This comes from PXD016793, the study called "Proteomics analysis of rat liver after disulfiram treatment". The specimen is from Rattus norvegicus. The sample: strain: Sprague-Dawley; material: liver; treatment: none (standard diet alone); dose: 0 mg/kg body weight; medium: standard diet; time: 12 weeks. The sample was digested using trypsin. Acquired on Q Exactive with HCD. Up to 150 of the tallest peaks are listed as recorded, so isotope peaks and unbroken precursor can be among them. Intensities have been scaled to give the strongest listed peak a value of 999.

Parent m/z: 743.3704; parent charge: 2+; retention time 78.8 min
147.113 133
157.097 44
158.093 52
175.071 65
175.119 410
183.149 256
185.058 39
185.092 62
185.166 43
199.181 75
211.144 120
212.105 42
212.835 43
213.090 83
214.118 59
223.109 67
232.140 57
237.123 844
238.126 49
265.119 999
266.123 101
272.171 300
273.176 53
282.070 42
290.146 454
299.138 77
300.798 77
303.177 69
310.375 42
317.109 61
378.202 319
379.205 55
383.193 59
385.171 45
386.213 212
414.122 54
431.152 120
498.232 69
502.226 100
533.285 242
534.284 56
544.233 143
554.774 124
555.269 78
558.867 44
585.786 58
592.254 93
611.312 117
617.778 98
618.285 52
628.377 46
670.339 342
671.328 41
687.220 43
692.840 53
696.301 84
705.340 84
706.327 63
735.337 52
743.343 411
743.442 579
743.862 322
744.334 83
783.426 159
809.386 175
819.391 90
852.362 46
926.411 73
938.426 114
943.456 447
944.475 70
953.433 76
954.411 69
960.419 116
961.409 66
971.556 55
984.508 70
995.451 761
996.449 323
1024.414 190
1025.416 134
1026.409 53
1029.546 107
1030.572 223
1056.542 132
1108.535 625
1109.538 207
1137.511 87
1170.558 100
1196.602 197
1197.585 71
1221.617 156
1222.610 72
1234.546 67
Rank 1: TYIIGELH[Carbamidomethyl]PDDR
Posterior probability: 90%
Not ruled out: none in contention
Precursor mass error: +0.2 ppm; Share of listed intensity explained: 46%; Stretches of unproven order: P9-D10
Ion assignments:
y1: 175.119
y2: 290.146
y4: 502.226
y5: 696.301
y6: 809.386
y7: 938.426
y8: 995.451
y8²⁺: 498.232
y9: 1108.535
y9²⁺: 554.774
y10: 1221.617
y10²⁺: 611.312
y11²⁺: 692.840
b2: 265.119
b3: 378.202
b8: 984.508
b10: 1196.602
y1-NH3: 158.093
a2: 237.123
a2 13C: 238.126
b2 13C: 266.123
b3 13C: 379.205
y8 13C: 996.449
y9 13C: 1109.538
y10 13C: 1222.610